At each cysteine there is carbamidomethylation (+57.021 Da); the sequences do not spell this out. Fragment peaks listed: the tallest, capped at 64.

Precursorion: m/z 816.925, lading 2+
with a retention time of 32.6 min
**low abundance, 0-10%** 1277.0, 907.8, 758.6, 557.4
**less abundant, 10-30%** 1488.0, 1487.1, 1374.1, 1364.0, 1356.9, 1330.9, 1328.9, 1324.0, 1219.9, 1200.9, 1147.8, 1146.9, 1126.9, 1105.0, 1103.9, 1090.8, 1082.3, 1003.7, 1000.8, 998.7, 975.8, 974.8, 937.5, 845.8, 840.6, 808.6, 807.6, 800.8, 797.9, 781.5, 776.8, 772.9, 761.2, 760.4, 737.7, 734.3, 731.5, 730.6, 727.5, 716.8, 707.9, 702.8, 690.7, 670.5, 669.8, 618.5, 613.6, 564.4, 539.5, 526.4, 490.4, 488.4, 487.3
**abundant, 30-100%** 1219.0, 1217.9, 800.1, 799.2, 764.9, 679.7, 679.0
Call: NSTLNEENIKETLK (99%)
Modifications: none; Molecular formula: C68H117N19O27; Calculated mass: 1631.8366 Da; Intensity explained: 18%; Cleavages seen: 10 of 13; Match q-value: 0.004; Source protein: Signal recognition particle protein (ffh, A0AAE2JTB3); Position in protein: 21-34
Fragment assignments:
- 490.4: y4
- 618.5: y5
- 716.8: y12++
- 731.5: y6
- 845.8: y7
- 974.8: y8
- 998.7: b9-NH3
- 1103.9: y9
- 1217.9: y10
- 1330.9: y11
- 1487.1: b13
- 1488.0: b13 iso1

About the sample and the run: Species in the dataset: Mycoplasmoides genitalium G37 and Mycoplasma mycoides subsp. capri str. GM12. Sample conditions: strain: JCVI-Syn3A; material: membrane-enriched cell fraction; genotype: synthetic minimal genome; medium: SP4 medium with 3 mg/mL maltose; time: stationary phase; extract: trypsin/Lys-C digest, C18 cleanup. Enzyme used for proteolysis: trypsin. Source instrument: LTQ Orbitrap Velos Pro. Fragments were measured at unit resolution, so match them within 0.5 m/z.